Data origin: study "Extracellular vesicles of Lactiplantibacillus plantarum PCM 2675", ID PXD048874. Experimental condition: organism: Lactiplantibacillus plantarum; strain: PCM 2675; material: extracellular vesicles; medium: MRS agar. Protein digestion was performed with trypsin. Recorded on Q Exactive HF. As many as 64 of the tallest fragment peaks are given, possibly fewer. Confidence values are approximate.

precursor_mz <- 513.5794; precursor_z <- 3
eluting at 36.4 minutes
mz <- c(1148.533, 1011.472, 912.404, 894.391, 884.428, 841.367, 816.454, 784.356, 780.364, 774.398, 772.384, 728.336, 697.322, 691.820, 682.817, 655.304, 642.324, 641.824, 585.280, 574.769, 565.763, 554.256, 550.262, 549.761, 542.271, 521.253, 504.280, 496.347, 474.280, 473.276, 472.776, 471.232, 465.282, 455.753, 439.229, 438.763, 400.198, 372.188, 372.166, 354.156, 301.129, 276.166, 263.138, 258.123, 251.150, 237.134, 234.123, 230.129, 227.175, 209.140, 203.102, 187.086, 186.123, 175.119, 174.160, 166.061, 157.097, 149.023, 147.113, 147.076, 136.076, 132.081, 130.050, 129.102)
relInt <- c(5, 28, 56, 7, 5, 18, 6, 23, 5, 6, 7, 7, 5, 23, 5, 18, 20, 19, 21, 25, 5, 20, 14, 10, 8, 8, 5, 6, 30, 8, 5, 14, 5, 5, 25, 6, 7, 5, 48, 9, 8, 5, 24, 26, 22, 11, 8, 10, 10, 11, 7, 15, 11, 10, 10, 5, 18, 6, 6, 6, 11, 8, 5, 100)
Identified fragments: 129.10 a2, 912.40 y8, 372.17 int(AYH), 1011.47 y9, 439.23 y3, 574.77 y10(2+), 691.82 y12(2+), 554.26 y4, 841.37 y7, 157.10 b2, 655.30 y5, 471.23 int(VAYH), 237.13 int(HV), 136.08 Y immonium, 209.14 int(HV-CO), 175.12 y1, 301.13 int(YH), 400.20 int(YHV), 894.39 y8-H2O, 884.43 b9, 1148.53 y10, 276.17 y2, 565.76 y10-H2O(2+)
Candidates, best first:
#1 GVAYHVAGETDYTR (prob. 0.99)
Mass error: +0.2 ppm
Matched intensity: 53%
Cleavages seen: 10 of 13
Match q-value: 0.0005
Measured neutral mass: 1537.716 Da
Residues whose order the peaks leave open: G1-V2, A3-Y4, G8-E9